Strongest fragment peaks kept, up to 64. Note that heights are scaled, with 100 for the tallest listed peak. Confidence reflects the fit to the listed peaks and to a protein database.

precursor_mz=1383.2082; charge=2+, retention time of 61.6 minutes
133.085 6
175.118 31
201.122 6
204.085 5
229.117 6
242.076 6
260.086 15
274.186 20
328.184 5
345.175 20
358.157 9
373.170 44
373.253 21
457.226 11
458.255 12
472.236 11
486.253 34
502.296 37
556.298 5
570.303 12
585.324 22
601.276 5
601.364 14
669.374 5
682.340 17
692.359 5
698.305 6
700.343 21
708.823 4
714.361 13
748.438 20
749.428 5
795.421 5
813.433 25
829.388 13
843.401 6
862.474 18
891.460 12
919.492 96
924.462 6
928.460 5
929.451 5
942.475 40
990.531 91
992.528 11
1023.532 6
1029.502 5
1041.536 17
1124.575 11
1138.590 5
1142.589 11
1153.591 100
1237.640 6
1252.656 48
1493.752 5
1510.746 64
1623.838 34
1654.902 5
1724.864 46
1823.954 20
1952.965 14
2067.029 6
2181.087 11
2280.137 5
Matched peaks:
175.118,y1
201.122,int. VT
229.117,int. DI
242.076,b3-H2O
260.086,b3
274.186,y2
328.184,int. IVD
345.175,a4
358.157,int. DLE
373.170,b4
373.253,y3
457.226,int. VDLE
458.255,a5
486.253,b5
502.296,y4
585.324,b6
601.364,y5
682.340,b7-H2O
700.343,b7
748.438,y6
795.421,b8-H2O
813.433,b8
862.474,y7
919.492,y8
924.462,b9-H2O
942.475,b9
990.531,y9
1023.532,b10-H2O
1041.536,b10
1124.575,b11-H2O
1142.589,b11
1153.591,y10
1237.640,b12-H2O
1252.656,y11
1510.746,y13
1623.838,y14
1724.864,y15
1823.954,y16
1952.965,y17
2181.087,y19
2280.137,y20
Sequence: GSDIIVDLEVTLEEVYAGNFVEVVR
Est. probability: 0.99
Molecular formula: C124H197N29O42
Source protein: DnaJ homolog subfamily B member 11 (DNAJB11, Q9UBS4)
Protein's organism: Homo sapiens

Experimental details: The sample is from Homo sapiens. The digest was prepared with trypsin. Acquired with HCD fragmentation.